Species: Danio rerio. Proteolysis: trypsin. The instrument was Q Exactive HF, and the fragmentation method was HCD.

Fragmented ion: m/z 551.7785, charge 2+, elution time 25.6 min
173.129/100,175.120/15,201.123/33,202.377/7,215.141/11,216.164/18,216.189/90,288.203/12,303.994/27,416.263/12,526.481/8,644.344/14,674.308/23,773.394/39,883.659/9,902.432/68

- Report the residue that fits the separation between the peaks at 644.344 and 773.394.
  Peak-to-peak difference 129.050; matches glutamate (E), residue mass 129.043.

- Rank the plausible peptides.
  - SLEENNQLR - near certain

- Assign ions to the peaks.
  173.129 -> a2, 175.120 -> y1, 201.123 -> b2, 288.203 -> y2, 416.263 -> y3, 644.344 -> y5, 773.394 -> y6, 902.432 -> y7

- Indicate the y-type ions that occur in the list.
  y1, y2, y3, y5, y6 and y7.

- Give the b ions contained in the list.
  b2.

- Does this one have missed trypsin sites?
  None present.